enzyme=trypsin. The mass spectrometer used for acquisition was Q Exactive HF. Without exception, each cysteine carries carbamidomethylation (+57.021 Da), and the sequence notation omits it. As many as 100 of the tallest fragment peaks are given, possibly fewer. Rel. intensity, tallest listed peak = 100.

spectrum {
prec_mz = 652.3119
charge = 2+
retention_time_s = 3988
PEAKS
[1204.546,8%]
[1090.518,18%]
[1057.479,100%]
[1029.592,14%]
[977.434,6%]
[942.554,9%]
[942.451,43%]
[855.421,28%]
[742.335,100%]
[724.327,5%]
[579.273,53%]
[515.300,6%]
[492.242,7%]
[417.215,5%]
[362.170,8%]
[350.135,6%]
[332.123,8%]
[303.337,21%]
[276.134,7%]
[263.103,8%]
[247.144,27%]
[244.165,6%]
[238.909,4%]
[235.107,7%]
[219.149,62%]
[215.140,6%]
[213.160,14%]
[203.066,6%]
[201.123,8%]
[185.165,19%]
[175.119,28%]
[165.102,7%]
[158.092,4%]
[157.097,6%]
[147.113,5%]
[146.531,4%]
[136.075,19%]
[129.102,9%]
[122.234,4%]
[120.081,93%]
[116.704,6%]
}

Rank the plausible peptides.
VFDSLYSTSER - confident

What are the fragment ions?
y1 +R	175.119
y4 +TSE	492.242
y5 +S	579.273
y6 +Y	742.335
y7 +L	855.421
y8 +S	942.451
y9 +D	1057.479
y10 +F	1204.546
b2 +VF	247.144
b3 +D	362.170
y1-NH3	158.092
y6-H2O	724.327
a2	219.149
internal SL	201.123
internal DS	203.066
internal FD-CO	235.107
internal FD	263.103
internal FDS-H2O	332.123
internal FDS	350.135
imm. F	120.081
imm. Y	136.075

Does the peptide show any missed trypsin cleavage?
None.

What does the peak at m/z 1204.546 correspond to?
What appears at m/z 1204.546 is y10, namely the last 10 residues (FDSLYSTSER), charge 1+.

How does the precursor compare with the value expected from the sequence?
With a calculated m/z of 652.3119, the error comes to 0.0 ppm.

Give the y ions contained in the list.
y1, y4, y5, y6, y7, y8, y9 and y10.